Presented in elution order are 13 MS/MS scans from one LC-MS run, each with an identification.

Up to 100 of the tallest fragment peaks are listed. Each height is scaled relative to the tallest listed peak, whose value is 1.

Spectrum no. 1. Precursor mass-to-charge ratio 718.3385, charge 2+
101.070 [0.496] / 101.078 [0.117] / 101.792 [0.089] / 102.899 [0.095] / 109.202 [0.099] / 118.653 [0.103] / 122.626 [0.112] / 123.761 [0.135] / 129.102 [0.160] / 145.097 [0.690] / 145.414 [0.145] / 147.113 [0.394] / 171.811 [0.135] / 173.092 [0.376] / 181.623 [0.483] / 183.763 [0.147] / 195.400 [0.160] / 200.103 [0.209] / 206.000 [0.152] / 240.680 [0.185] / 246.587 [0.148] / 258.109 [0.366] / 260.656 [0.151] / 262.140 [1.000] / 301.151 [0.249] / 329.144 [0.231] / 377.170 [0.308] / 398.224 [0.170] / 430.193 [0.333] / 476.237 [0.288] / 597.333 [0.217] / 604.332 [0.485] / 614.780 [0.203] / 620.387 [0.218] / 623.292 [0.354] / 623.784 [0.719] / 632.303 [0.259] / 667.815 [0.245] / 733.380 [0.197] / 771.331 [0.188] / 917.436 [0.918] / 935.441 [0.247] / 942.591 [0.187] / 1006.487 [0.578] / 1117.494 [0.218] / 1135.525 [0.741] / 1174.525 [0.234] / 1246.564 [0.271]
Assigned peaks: 147.11 -> y1 +K, 262.14 -> y2 +D, 377.17 -> y3 +D, 476.24 -> y4 +V, 604.33 -> y5 +K, 733.38 -> y6 +E, 935.44 -> y7 +W(+15.99), 1006.49 -> y8 +A, 1135.53 -> y9 +E, 632.30 -> y10(2+) +Q, 667.82 -> y11(2+) +A, 173.09 -> b2 +TA, 301.15 -> b3 +Q, 430.19 -> b4 +E, 1174.53 -> b10, 129.10 -> y1-18, 917.44 -> y7-18, 1246.56 -> y10-17, 623.29 -> y10-18(2+), 623.78 -> y10-17(2+), 145.10 -> a2, 200.10 -> int AQ, 258.11 -> int QE, 329.14 -> int AQE, 101.07 -> Q immonium
Best hit: TAQEAW(+15.99)EKVDDK - 90%
Elemental formula: C61H94N16O24 | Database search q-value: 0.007 | Species: Arabidopsis thaliana | Order not fixed by the main ion series: none

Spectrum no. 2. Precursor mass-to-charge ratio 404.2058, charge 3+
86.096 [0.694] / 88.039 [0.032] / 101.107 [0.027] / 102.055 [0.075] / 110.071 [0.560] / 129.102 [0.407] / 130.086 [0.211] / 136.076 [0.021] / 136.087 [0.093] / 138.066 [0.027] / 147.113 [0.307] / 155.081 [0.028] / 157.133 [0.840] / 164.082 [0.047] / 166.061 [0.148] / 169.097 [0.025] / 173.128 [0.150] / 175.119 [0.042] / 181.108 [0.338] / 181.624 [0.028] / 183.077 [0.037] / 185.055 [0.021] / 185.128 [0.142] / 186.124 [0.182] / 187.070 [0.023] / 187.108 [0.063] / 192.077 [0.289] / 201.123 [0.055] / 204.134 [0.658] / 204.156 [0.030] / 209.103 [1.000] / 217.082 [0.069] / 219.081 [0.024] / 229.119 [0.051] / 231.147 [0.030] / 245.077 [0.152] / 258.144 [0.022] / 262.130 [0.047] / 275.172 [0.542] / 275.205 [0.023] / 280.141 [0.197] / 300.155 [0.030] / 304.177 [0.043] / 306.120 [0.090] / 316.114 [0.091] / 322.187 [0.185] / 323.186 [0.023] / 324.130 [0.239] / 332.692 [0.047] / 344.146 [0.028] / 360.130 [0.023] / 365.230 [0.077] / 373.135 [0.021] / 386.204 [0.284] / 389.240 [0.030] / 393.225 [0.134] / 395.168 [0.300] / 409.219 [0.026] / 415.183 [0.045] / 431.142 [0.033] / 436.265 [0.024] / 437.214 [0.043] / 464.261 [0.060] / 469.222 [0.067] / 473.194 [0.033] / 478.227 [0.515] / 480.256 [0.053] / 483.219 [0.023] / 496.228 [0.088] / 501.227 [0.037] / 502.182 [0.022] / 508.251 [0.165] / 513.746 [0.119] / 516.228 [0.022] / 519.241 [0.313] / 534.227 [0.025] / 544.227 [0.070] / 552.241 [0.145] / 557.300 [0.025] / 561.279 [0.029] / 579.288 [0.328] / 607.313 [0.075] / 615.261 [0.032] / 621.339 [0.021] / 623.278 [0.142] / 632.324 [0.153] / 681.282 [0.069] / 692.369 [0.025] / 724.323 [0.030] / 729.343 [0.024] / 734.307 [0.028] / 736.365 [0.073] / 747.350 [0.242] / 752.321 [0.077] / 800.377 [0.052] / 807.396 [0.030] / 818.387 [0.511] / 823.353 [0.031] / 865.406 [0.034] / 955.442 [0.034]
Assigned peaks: 147.11 -> y1 +K, 204.13 -> y2 +G, 275.17 -> y3 +A, 519.24 -> y5 +DE, 632.32 -> y6 +I, 747.35 -> y7 +D, 818.39 -> y8 +A, 955.44 -> y9 +H, 478.23 -> y9(2+), 513.75 -> y10(2+) +A, 185.13 -> b2 +AL, 393.23 -> b4 +AH, 464.26 -> b5 +A, 579.29 -> b6 +D, 692.37 -> b7 +I, 807.40 -> b8 +D, 129.10 -> y1-18, 130.09 -> y1-17, 186.12 -> y2-18, 187.11 -> y2-17, 258.14 -> y3-17, 386.20 -> y4-18, 501.23 -> y5-18, 729.34 -> y7-18, 800.38 -> y8-18, 469.22 -> y9-18(2+), 561.28 -> b6-18, 157.13 -> a2, 365.23 -> a4, 436.27 -> a5, 181.11 -> int AH-28, 187.07 -> int AD, 201.12 -> int DI-28, 209.10 -> int AH, 217.08 -> int DE-28, 229.12 -> int DI, 245.08 -> int DE, 280.14 -> int AHA, 300.16 -> int ADI, 316.11 -> int DEA, 322.19 -> int LAH, 324.13 -> int HAD, 344.15 -> int DID, 373.14 -> int DEAG, 395.17 -> int AHAD, 415.18 -> int ADID, 437.21 -> int HADI, 86.10 -> L/I immonium, 88.04 -> D immonium, 101.11 -> K immonium, 102.06 -> E immonium, 110.07 -> H immonium
Best hit: ALAHADIDEAGK - 99%
Elemental formula: C51H83N15O19 | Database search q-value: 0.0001 | Order not fixed by the main ion series: A1-L2

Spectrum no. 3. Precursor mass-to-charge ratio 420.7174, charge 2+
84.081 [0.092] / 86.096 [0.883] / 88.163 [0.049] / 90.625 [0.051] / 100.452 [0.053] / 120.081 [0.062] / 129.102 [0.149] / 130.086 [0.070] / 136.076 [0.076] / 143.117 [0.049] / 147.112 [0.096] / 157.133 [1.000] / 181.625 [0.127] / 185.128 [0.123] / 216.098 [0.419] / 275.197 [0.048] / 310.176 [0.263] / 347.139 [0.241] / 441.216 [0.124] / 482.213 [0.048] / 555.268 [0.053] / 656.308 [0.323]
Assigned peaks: 147.11 -> y1 +K, 310.18 -> y2 +Y, 441.22 -> y3 +M, 656.31 -> y5 +TN, 185.13 -> b2 +AI, 129.10 -> y1-18, 130.09 -> y1-17, 157.13 -> a2, 216.10 -> int TN, 347.14 -> int TNM, 84.08 -> K-17 immonium, 86.10 -> L/I immonium, 136.08 -> Y immonium
Best hit: AITNMYK - 99%
Elemental formula: C37H61N9O11S | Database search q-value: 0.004 | Order not fixed by the main ion series: A1-I2, T3-N4

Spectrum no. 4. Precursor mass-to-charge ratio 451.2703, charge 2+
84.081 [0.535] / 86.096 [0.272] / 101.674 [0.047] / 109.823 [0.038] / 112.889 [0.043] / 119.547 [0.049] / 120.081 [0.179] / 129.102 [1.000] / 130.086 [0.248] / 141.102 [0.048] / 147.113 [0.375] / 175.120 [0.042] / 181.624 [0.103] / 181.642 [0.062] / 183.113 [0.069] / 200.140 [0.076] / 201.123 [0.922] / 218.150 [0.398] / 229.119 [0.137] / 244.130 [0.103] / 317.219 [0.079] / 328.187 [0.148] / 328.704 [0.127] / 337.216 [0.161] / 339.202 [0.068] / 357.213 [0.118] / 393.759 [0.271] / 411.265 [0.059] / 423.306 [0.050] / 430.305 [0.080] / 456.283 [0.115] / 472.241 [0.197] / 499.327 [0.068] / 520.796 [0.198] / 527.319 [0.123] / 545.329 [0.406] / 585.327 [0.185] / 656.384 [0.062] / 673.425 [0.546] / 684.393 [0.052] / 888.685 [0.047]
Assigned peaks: 147.11 -> y1 +K, 218.15 -> y2 +A, 317.22 -> y3 +V, 430.31 -> y4 +L, 545.33 -> y5 +D, 673.43 -> y6 +K, 337.22 -> y6(2+), 393.76 -> y7(2+) +L, 229.12 -> b2 +DL, 357.21 -> b3 +K, 472.24 -> b4 +D, 585.33 -> b5 +L, 684.39 -> b6 +V, 129.10 -> y1-18, 130.09 -> y1-17, 200.14 -> y2-18, 527.32 -> y5-18, 328.70 -> y6-17(2+), 339.20 -> b3-18, 201.12 -> a2, 244.13 -> int KD, 328.19 -> int DLV, 456.28 -> int KDLV, 84.08 -> K-17 immonium, 86.10 -> L/I immonium
Best hit: DLKDLVAK - 99%
Elemental formula: C40H72N10O13 | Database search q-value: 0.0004 | Order not fixed by the main ion series: none

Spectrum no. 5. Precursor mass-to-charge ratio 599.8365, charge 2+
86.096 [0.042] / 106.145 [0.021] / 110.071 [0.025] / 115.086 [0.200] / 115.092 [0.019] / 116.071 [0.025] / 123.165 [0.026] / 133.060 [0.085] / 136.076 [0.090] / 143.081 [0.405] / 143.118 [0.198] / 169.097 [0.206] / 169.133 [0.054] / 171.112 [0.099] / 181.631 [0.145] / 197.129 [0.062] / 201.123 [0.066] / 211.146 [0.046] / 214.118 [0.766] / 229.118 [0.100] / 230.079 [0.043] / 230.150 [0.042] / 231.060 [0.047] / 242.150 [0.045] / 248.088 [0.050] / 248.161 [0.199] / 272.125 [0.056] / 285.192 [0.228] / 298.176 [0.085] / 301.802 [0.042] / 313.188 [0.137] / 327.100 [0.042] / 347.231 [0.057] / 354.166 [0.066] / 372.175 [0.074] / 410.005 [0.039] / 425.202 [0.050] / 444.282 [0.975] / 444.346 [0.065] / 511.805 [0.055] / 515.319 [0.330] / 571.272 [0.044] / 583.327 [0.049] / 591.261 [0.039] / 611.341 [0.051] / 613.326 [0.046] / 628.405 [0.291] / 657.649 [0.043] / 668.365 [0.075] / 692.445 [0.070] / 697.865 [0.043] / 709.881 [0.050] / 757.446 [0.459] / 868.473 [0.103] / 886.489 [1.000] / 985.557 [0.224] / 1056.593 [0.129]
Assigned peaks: 248.16 -> y2 +TK, 347.23 -> y3 +V, 444.28 -> y4 +P, 515.32 -> y5 +A, 628.41 -> y6 +L, 757.45 -> y7 +E, 886.49 -> y8 +E, 985.56 -> y9 +V, 1056.59 -> y10 +A, 143.08 -> b2 +AA, 214.12 -> b3 +A, 313.19 -> b4 +V, 571.27 -> b6 +EE, 230.15 -> y2-18, 868.47 -> y8-18, 115.09 -> a2, 285.19 -> a4, 143.12 -> int AV-28, 169.10 -> int AP, 169.13 -> int PV-28, 171.11 -> int AV, 197.13 -> int PV, 201.12 -> int VT, 229.12 -> int VE, 242.15 -> int AAV, 298.18 -> int PVT, 354.17 -> int EEL-18, 372.18 -> int EEL, 86.10 -> L/I immonium
Best hit: AAAVEELAPVTK - 99%
Elemental formula: C53H91N13O18 | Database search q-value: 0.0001 | Order not fixed by the main ion series: T11-K12

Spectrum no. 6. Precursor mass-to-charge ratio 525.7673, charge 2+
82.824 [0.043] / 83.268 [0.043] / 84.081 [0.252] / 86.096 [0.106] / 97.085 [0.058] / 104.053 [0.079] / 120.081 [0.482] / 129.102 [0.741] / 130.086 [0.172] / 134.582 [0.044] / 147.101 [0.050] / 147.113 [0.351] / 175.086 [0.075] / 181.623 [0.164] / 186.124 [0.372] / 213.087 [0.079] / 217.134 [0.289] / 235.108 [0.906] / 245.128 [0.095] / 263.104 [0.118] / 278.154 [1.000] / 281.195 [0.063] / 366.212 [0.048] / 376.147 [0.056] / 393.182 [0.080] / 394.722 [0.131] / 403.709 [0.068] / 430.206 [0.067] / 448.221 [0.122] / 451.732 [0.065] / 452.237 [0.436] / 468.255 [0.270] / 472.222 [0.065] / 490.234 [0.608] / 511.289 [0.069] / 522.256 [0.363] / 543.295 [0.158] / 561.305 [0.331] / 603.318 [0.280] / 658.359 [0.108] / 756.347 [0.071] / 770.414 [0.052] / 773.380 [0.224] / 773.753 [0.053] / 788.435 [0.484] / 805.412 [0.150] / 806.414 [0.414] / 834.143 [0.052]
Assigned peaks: 147.11 -> y1 +K, 278.15 -> y2 +M, 393.18 -> y3 +D, 490.23 -> y4 +P, 603.32 -> y5 +L, 366.21 -> y6(2+) +K, 788.44 -> y7 +G, 394.72 -> y7(2+), 468.26 -> y8(2+) +F, 263.10 -> b2 +DF, 448.22 -> b4 +GK, 561.31 -> b5 +L, 658.36 -> b6 +P, 773.38 -> b7 +D, 129.10 -> y1-18, 130.09 -> y1-17, 472.22 -> y4-18, 430.21 -> b4-18, 543.30 -> b5-18, 235.11 -> a2, 186.12 -> int GK, 213.09 -> int PD, 84.08 -> K-17 immonium, 86.10 -> L/I immonium, 104.05 -> M immonium, 120.08 -> F immonium
Best hit: DFGKLPDMK - 99%
Elemental formula: C47H75N11O14S | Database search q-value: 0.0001 | Order not fixed by the main ion series: none

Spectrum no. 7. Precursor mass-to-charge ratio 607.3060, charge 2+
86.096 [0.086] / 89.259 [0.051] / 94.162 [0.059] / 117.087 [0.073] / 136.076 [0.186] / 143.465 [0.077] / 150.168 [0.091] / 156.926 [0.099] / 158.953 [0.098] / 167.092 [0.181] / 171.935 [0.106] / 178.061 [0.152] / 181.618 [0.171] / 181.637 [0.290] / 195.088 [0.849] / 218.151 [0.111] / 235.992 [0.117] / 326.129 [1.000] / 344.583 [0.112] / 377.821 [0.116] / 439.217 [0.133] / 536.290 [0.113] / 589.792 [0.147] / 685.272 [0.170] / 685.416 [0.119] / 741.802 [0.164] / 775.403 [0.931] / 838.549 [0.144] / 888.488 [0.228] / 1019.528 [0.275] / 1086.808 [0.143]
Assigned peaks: 218.15 -> y2 +AK, 775.40 -> y7, 888.49 -> y8 +I, 1019.53 -> y9 +M, 195.09 -> b2 +GH, 326.13 -> b3 +M, 439.22 -> b4 +I, 167.09 -> a2, 86.10 -> L/I immonium
Best hit: GHMIPTLDMAK - 85%
Elemental formula: C52H88N14O15S2 | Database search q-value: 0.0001 | Order not fixed by the main ion series: G1-H2, P5-M9, A10-K11

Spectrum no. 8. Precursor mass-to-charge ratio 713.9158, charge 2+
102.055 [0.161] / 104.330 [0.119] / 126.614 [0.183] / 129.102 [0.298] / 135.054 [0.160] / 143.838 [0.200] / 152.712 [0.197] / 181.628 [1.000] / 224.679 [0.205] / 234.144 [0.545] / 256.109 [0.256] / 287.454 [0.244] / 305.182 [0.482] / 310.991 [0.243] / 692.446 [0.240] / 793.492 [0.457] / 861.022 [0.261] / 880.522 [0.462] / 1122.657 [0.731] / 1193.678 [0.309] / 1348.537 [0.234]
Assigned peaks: 234.14 -> y2 +SK, 305.18 -> y3 +A, 793.49 -> b7, 880.52 -> b8 +S, 1122.66 -> b10 +LE, 1193.68 -> b11 +A, 129.10 -> y1-18, 102.06 -> E immonium
Best hit: VVRPILDSLEASK - 90%
Elemental formula: C63H111N17O20 | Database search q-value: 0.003 | Order not fixed by the main ion series: V1-D7, L9-E10, S12-K13

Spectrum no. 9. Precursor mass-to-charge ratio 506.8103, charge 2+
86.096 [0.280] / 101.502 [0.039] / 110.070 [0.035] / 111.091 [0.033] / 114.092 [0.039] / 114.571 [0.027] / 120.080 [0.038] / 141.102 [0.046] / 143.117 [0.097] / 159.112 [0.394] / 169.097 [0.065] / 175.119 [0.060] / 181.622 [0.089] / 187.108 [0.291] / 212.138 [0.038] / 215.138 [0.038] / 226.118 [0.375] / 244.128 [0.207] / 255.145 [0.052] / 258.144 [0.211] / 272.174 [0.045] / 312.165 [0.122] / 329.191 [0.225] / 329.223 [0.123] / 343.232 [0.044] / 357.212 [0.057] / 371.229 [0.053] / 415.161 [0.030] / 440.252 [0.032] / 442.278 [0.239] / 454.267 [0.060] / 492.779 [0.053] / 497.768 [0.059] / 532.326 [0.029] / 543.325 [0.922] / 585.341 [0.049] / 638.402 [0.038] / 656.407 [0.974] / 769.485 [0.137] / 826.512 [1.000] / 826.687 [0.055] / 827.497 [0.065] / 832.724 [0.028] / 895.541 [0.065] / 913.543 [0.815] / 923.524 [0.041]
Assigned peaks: 175.12 -> y1 +R, 272.17 -> y2 +P, 329.19 -> y3 +G, 442.28 -> y4 +I, 543.33 -> y5 +T, 656.41 -> y6 +L, 769.49 -> y7 +L, 826.51 -> y8 +G, 913.54 -> y9 +S, 187.11 -> b2 +VS, 244.13 -> b3 +G, 357.21 -> b4 +L, 255.15 -> y2-17, 312.17 -> y3-17, 638.40 -> y6-18, 895.54 -> y9-18, 169.10 -> b2-18, 226.12 -> b3-18, 159.11 -> a2, 215.14 -> int LT, 258.14 -> int SGL, 371.23 -> int SGLL, 86.10 -> L/I immonium
Best hit: VSGLLTIGPR - 99%
Elemental formula: C45H81N13O13 | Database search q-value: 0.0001 | Order not fixed by the main ion series: none

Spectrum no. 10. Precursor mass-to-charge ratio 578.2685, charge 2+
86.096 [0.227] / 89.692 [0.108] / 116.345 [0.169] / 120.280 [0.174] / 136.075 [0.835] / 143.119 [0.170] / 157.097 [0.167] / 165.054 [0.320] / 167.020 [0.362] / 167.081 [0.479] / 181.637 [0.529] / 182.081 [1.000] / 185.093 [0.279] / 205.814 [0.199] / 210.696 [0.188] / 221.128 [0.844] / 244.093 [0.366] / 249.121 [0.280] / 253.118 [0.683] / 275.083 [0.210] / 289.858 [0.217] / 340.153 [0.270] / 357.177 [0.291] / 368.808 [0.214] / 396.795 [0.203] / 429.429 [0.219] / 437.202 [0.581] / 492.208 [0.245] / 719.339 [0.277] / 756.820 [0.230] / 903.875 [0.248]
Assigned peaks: 182.08 -> y1 +Y, 253.12 -> y2 +A, 340.15 -> y3 +S, 437.20 -> y4 +P, 249.12 -> b2 +TF, 492.21 -> b4 +NE, 719.34 -> b6 +LN, 221.13 -> a2, 157.10 -> int PS-28, 167.08 -> int PS-18, 185.09 -> int PS, 244.09 -> int NE, 357.18 -> int NEL, 86.10 -> L/I immonium, 136.08 -> Y immonium
Best hit: TFNELNPSAY - 99%
Elemental formula: C52H74N12O18 | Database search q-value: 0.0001 | Order not fixed by the main ion series: T1-F2, N3-E4, L5-N6

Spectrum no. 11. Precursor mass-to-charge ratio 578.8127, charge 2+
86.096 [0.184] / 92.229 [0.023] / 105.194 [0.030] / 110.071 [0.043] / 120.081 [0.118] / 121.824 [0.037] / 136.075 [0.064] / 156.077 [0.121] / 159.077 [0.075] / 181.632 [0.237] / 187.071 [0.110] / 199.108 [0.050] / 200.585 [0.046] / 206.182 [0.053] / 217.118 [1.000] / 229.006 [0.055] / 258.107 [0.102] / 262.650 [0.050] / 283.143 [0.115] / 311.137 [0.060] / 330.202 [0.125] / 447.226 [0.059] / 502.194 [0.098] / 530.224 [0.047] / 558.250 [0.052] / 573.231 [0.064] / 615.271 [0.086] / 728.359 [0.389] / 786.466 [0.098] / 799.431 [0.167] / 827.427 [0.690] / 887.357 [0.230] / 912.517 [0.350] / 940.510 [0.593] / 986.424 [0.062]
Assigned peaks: 217.12 -> y2 +PT, 330.20 -> y3 +L, 502.19 -> b4, 615.27 -> b5 +L, 728.36 -> b6 +L, 827.43 -> b7 +V, 940.51 -> b8 +L, 199.11 -> y2-18, 799.43 -> a7, 912.52 -> a8, 86.10 -> L/I immonium
Best hit: RDDDLLVLPT - 99%
Elemental formula: C50H85N13O18 | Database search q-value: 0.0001 | Order not fixed by the main ion series: R1-D4, P9-T10

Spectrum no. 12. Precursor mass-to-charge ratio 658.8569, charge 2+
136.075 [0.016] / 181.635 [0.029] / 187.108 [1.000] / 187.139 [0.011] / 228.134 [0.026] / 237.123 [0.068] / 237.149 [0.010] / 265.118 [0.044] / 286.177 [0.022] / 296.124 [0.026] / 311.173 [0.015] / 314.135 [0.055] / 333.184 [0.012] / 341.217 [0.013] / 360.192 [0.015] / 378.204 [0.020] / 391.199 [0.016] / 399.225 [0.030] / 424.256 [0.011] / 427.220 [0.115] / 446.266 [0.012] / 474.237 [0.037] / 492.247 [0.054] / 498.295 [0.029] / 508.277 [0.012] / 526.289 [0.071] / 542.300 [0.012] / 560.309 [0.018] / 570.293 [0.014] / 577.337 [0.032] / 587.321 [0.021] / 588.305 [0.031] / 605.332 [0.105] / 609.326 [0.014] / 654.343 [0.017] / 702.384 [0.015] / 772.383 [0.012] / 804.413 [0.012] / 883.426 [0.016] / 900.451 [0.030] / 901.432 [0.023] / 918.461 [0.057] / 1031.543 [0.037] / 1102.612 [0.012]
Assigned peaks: 187.11 -> y2 +PA, 286.18 -> y3 +V, 265.12 -> b2 +TY, 378.20 -> b3 +L, 492.25 -> b4 +N, 605.33 -> b5 +L, 702.38 -> b6 +P, 918.46 -> b8 +SE, 1031.54 -> b9 +I, 360.19 -> b3-18, 474.24 -> b4-18, 587.32 -> b5-18, 588.31 -> b5-17, 772.38 -> b7-17, 900.45 -> b8-18, 901.43 -> b8-17, 237.12 -> a2, 577.34 -> a5, 228.13 -> int LN, 296.12 -> int PSE-18, 314.14 -> int PSE, 341.22 -> int LNL, 391.20 -> int YLN, 427.22 -> int LPSE, 526.29 -> int PSEIV, 136.08 -> Y immonium
Best hit: TYLNLPSEIVPA - 99%
Elemental formula: C61H97N13O19 | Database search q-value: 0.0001 | Species: Arabidopsis thaliana | Order not fixed by the main ion series: T1-Y2, S7-E8, P11-A12

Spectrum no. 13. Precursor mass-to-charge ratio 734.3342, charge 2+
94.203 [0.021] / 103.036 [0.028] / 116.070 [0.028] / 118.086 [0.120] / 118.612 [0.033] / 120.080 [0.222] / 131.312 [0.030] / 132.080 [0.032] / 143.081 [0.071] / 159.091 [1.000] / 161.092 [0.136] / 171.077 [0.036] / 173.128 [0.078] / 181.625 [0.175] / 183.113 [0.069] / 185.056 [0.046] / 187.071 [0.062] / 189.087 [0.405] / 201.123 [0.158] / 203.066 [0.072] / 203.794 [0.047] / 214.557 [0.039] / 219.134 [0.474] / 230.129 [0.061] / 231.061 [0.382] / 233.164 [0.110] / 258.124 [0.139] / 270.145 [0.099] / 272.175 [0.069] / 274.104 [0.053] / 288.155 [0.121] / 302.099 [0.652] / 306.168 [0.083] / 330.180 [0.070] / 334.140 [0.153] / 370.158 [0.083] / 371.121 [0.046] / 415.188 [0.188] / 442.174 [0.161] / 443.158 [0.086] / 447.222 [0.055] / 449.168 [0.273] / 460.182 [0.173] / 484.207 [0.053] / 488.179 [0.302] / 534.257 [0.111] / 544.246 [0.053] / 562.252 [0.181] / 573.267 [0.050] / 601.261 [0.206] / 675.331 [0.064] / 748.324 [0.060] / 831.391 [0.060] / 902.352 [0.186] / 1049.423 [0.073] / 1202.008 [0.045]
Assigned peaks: 118.09 -> y1 +V, 219.13 -> y2 +T, 306.17 -> y3 +S, 231.06 -> b2 +DD, 302.10 -> b3 +A, 488.18 -> b4 +W, 601.26 -> b5 +L, 902.35 -> b8 +DGE, 1049.42 -> b9 +F, 201.12 -> y2-18, 288.16 -> y3-18, 203.07 -> a2, 274.10 -> a3, 460.18 -> a4, 573.27 -> a5, 161.09 -> int ST-28, 171.08 -> int ST-18, 187.07 -> int DA, 189.09 -> int ST, 230.13 -> int AW-28, 258.12 -> int AW, 334.14 -> int GEF, 447.22 -> int GEFI, 449.17 -> int DGEF, 120.08 -> F immonium, 159.09 -> W immonium
Best hit: DDAWLDGEFISTV - 99%
Elemental formula: C66H94N14O24 | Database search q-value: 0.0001 | Order not fixed by the main ion series: D6-E8

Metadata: Origin (species): Arabidopsis thaliana. Recorded for this sample: genotype: DCS1 overexpression (YFP tag); treatment: immunoprecipitation bait DCS1 (YFP tag). The digest was prepared with trypsin. The instrument in this experiment was Orbitrap Fusion; ions were fragmented by HCD.